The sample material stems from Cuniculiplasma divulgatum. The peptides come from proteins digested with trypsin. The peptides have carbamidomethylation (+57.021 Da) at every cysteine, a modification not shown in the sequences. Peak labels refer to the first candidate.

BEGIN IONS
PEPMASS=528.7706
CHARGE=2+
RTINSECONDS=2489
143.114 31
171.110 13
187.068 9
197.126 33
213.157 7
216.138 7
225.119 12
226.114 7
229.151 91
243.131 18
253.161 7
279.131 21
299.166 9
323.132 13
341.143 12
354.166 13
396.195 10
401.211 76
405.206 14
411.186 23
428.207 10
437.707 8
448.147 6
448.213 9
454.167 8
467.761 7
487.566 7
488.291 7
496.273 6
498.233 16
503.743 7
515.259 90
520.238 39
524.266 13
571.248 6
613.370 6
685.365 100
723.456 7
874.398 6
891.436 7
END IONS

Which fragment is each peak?
- y3 +PER, 401.211
- y4 +N, 515.259
- y6 +GL, 685.365
- b2 +EI, 243.131
- y4-NH3, 498.233
- b2-H2O, 225.119
- b3-H2O, 354.166
- b4-H2O, 411.186
- b5-H2O, 524.266
- internal NPE, 341.143

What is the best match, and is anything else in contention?
1. EIEGLNPER - 99%

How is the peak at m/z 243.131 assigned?
The signal at m/z 243.131 corresponds to b2, namely the first 2 residues (EI), charge 1+.

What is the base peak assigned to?
The signal at m/z 685.365 is annotated y6: the last 6 residues (GLNPER), charge 1+.

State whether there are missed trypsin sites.
None present.

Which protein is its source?
Large ribosomal subunit protein eL32 (rpl32e, A0A1N5W095), residues 94 to 102.